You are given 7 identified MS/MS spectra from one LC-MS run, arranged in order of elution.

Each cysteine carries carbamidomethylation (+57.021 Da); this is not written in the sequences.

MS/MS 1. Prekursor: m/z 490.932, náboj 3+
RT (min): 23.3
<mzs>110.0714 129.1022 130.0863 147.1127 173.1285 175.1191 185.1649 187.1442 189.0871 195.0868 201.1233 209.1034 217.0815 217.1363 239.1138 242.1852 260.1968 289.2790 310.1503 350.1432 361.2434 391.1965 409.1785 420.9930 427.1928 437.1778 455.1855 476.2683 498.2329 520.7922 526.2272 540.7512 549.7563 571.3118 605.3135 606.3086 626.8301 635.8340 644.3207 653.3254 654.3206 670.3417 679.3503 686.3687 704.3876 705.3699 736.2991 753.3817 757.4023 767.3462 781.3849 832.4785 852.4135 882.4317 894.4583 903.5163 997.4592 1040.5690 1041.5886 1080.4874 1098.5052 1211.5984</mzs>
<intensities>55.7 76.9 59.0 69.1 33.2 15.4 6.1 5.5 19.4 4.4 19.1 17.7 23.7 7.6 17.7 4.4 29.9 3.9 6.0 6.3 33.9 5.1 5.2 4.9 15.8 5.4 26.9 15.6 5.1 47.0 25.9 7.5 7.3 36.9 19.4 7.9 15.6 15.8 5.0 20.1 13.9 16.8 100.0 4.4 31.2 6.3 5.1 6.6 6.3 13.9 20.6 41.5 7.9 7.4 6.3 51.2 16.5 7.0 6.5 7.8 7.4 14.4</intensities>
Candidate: ISETHAKVEDTLK, confident
Mods: none
Ions assigned:
110.0714,Imm-H
129.1022,y1-H2O+
130.0863,y1-NH3+
147.1127,y1+
173.1285,a2+
189.0871,internal SE-CO
201.1233,b2+
209.1034,internal HA
217.0815,internal SE
239.1138,internal TH
242.1852,y2-H2O+
260.1968,y2+
310.1503,internal THA
361.2434,y3+
455.1855,internal SETH
476.2683,y4+
520.7922,y9++
571.3118,y10++
605.3135,y5+
606.3086,b11++
626.8301,y11-H2O++
635.8340,y11++
654.3206,b12-NH3++
670.3417,y12-H2O++
679.3503,y12++
686.3687,y6-H2O+
704.3876,y6+
832.4785,y7+
903.5163,y8+
1040.5690,y9+
1211.5984,b11+

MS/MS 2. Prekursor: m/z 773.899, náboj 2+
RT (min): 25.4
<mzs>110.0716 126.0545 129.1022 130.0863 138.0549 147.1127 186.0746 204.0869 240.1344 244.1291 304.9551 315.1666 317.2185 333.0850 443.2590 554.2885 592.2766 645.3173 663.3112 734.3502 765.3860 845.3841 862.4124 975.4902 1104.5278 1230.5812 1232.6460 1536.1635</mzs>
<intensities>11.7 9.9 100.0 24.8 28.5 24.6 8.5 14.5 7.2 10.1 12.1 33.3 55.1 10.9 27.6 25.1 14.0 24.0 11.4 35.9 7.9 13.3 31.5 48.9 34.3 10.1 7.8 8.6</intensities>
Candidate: KADKEIQAACDGLK, confident
Mods: only the fixed ones
Ions assigned:
129.1022,y1-H2O+
130.0863,y1-NH3+
147.1127,y1+
244.1291,internal DK
315.1666,b3+
317.2185,y3+
333.0850,internal CDG
443.2590,b4+
554.2885,b5-H2O+
592.2766,y5+
663.3112,y6+
734.3502,y7+
765.3860,precursor-NH3++
845.3841,y8-NH3+
862.4124,y8+
975.4902,y9+
1104.5278,y10+
1230.5812,b11+
1232.6460,y11+

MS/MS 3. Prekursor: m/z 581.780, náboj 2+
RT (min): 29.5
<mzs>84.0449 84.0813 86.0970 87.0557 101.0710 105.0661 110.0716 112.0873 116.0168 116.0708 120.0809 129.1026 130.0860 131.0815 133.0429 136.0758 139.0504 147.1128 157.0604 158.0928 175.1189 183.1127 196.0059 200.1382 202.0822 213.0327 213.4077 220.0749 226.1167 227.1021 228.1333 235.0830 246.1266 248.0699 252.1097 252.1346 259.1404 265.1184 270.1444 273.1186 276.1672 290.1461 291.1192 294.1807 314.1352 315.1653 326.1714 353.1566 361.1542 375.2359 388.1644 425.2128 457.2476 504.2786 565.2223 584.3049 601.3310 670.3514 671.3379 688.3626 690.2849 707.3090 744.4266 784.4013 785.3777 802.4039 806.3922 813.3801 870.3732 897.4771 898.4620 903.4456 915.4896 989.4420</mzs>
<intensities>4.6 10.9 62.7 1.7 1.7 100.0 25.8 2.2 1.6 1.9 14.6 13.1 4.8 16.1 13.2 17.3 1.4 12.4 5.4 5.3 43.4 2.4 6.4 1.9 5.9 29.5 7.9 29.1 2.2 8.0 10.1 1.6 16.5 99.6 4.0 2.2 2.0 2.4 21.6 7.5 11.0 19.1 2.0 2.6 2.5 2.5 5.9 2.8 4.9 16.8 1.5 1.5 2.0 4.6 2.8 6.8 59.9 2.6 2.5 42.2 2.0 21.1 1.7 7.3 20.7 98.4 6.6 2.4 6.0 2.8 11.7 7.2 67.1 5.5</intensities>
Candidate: SCINSPEVTR, confident
Mods: only the fixed ones
Ions assigned:
84.0449,Imm-E-H2O
86.0970,Imm-L/I
87.0557,Imm-N
112.0873,Imm-R-NH3
133.0429,Imm-C(cam)
158.0928,y1-NH3+
175.1189,y1+
200.1382,internal IN-CO
202.0822,internal NS
220.0749,a2+
227.1021,internal PE
228.1333,internal IN
248.0699,b2+
259.1404,y2-NH3+
276.1672,y2+
314.1352,internal SPE
315.1653,internal INS
326.1714,internal PEV
361.1542,b3+
375.2359,y3+
388.1644,internal CIN
504.2786,y4+
584.3049,y5-NH3+
601.3310,y5+
670.3514,y6-H2O+
671.3379,y6-NH3+
688.3626,y6+
784.4013,y7-H2O+
785.3777,y7-NH3+
802.4039,y7+
870.3732,b8-NH3+
897.4771,y8-H2O+
898.4620,y8-NH3+
915.4896,y8+
Further peaks fit a co-eluting peptide: HNTPQTCPPFHYSR/3 at m/z 581.27, with b2+ 252.1097, b3+ 353.1566, y3+ 425.2128, y6+ 806.3922, y7+ 903.4456

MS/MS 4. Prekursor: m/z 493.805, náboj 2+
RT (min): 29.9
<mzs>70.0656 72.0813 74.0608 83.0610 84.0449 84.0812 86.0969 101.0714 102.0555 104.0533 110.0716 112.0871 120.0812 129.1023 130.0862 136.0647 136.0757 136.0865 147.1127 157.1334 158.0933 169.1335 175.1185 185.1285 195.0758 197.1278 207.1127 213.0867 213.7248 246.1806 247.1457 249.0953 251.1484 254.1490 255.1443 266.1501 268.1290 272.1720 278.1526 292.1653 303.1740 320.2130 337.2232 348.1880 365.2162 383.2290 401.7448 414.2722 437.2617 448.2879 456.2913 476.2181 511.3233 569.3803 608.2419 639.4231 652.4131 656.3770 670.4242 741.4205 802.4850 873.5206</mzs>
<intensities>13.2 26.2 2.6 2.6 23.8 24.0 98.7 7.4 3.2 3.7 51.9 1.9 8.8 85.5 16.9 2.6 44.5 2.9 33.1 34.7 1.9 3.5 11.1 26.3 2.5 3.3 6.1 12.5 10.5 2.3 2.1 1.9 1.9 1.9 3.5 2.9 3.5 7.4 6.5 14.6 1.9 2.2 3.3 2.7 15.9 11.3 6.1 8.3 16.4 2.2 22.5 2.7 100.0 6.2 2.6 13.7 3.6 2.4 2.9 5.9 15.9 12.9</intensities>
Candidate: IAYKPPAVK, confident
Mods: none
Ions assigned:
70.0656,Imm-P
72.0813,Imm-V
84.0812,Imm-K-NH3
86.0969,Imm-L/I
129.1023,y1-H2O+
130.0862,y1-NH3+
136.0757,Imm-Y
147.1127,y1+
157.1334,a2+
185.1285,b2+
246.1806,y2+
266.1501,internal PPA
292.1653,internal YK
320.2130,y6++
348.1880,b3+
365.2162,internal PPAV
401.7448,y7++
414.2722,y4+
437.2617,y8++
511.3233,y5+
639.4231,y6+
741.4205,b7+
802.4850,y7+
873.5206,y8+

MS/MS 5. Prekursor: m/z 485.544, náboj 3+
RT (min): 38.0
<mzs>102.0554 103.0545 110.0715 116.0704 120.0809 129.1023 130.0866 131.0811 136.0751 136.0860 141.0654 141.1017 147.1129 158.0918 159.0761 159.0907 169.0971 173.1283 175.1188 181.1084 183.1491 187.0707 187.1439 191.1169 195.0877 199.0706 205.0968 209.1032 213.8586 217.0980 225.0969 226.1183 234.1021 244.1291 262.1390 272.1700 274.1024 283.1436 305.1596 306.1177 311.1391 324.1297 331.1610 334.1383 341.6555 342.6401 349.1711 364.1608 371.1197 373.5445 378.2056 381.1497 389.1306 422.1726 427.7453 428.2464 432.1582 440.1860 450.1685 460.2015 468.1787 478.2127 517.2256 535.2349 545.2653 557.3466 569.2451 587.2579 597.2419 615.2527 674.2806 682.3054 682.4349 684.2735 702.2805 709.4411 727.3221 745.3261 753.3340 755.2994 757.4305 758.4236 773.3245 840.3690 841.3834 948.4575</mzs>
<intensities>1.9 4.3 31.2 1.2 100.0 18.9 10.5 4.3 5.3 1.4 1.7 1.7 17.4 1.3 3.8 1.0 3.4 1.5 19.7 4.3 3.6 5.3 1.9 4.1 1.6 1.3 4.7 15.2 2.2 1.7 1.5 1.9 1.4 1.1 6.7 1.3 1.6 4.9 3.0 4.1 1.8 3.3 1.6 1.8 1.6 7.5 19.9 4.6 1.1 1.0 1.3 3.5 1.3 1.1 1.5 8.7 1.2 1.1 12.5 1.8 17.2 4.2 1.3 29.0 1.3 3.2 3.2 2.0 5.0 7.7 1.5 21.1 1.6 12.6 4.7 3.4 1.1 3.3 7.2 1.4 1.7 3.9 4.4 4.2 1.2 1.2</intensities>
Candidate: HADGSFSAFGESDK, confident
Mods: none
Ions assigned:
102.0554,Imm-E
110.0715,Imm-H
120.0809,Imm-F
129.1023,y1-H2O+
130.0866,y1-NH3+
131.0811,internal SA-CO
141.0654,internal SA-H2O
147.1129,y1+
159.0761,internal SA
181.1084,a2+
187.0707,internal AD
205.0968,internal FG
209.1032,b2+
244.1291,y2-H2O+
262.1390,y2+
274.1024,internal GES
306.1177,b3-H2O+
324.1297,b3+
331.1610,y3-H2O+
334.1383,internal FGE
341.6555,y6++
342.6401,b7-H2O++
349.1711,y3+
381.1497,b4+
389.1306,internal GESD
440.1860,a5+
450.1685,b5-H2O+
460.2015,y4-H2O+
468.1787,b5+
478.2127,y4+
517.2256,y5-H2O+
535.2349,y5+
587.2579,a6+
597.2419,b12++
615.2527,b6+
682.3054,y6+
684.2735,b7-H2O+
702.2805,b7+
745.3261,a8+
753.3340,y7+
755.2994,b8-H2O+
773.3245,b8+
840.3690,y8+

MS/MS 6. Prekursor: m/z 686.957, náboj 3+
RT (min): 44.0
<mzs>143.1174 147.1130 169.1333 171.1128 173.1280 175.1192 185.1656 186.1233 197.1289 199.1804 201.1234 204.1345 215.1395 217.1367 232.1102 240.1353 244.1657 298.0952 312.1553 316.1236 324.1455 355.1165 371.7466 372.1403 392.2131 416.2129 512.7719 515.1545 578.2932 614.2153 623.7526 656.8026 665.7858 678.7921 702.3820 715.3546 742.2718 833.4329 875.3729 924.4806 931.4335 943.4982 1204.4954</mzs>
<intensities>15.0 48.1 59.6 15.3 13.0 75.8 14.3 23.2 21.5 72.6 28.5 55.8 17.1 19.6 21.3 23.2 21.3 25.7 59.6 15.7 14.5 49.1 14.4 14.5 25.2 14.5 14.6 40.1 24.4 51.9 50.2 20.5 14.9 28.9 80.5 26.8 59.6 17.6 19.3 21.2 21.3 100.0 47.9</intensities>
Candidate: CGHCVQIDDVCHWSTGK, confident
Mods: only the fixed ones
Ions assigned:
147.1130,y1+
186.1233,y2-H2O+
204.1345,y2+
355.1165,b3+
392.2131,y4+
515.1545,b4+
578.2932,y5+
614.2153,b5+
715.3546,y6+
742.2718,b6+
875.3729,y7+
1204.4954,y10+

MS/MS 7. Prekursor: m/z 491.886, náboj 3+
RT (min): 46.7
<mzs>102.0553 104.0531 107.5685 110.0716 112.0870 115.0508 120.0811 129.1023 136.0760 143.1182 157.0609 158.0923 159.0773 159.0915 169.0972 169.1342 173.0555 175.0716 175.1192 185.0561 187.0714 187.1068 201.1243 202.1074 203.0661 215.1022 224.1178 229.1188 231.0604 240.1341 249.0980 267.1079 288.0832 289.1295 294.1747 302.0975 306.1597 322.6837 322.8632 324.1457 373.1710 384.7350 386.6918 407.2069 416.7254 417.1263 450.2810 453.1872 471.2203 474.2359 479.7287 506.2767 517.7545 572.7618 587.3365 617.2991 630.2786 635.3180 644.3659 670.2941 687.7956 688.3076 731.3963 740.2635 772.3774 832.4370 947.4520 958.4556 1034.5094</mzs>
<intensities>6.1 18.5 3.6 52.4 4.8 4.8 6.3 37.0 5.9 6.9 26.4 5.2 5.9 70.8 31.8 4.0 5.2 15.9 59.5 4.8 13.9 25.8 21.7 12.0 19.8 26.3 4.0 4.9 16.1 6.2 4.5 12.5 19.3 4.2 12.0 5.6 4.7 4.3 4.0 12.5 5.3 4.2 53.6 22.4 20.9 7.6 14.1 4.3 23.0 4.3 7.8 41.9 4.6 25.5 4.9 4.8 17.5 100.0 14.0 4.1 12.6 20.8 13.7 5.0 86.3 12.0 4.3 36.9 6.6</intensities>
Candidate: VDDGEWHEVTMR, confident
Mods: none
Ions assigned:
102.0553,Imm-E
104.0531,Imm-M
110.0716,Imm-H
112.0870,Imm-R-NH3
158.0923,y1-NH3+
159.0773,internal GE-CO
159.0915,Imm-W
173.0555,internal DG
175.1192,y1+
187.0714,internal GE
187.1068,a2+
201.1243,internal VT
203.0661,internal DD-CO
215.1022,b2+
229.1188,internal EV
231.0604,internal DD
249.0980,internal HE-H2O
267.1079,internal HE
288.0832,internal DDG
289.1295,y2-NH3+
302.0975,internal DGE
306.1597,y2+
324.1457,internal WH
386.6918,y6++
407.2069,y3+
417.1263,internal DDGE
453.1872,internal EWH
471.2203,y7-NH3++
479.7287,y7++
506.2767,y4+
572.7618,y9++
630.2786,y10++
635.3180,y5+
687.7956,y11++
772.3774,y6+
958.4556,y7+

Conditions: Sample species: Dreissena polymorpha. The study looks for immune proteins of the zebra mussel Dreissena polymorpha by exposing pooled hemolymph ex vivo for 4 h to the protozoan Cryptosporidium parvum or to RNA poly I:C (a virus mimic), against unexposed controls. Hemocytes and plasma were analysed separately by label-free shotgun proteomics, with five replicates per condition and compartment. Digest: trypsin. Mass spectrometer used: Q Exactive HF.